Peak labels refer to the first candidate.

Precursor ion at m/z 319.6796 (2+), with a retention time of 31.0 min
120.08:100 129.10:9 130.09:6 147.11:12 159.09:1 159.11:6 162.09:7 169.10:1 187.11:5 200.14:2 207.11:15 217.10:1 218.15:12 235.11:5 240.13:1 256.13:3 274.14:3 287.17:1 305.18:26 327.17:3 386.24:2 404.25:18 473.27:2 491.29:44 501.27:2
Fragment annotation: 147.11 y(1) +K | 218.15 y(2) +A | 305.18 y(3) +S | 404.25 y(4) +V | 491.29 y(5) +S | 235.11 b(2) +FS | 129.10 y(1)-H2O | 130.09 y(1)-NH3 | 200.14 y(2)-H2O | 287.17 y(3)-H2O | 386.24 y(4)-H2O | 473.27 y(5)-H2O | 217.10 b(2)-H2O | 207.11 a(2) | 159.11 int(SV-CO) | 169.10 int(SV-H2O) | 187.11 int(SV) | 256.13 int(SVS-H2O) | 274.14 int(SVS) | 120.08 imm. F
Peptide call: FSVSAK, 99%
Modified residues: none; Theoretical neutral mass: 637.3435 Da; Protein match: Mitogen-activated protein kinase kinase kinase kinase 3 (MAP4K3, Q8IVH8); Precursor neutral mass: 637.345 Da; Stretches of unproven order: none

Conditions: The origin of the sample is Homo sapiens. The enzyme used for digestion was trypsin. Fragmented using HCD.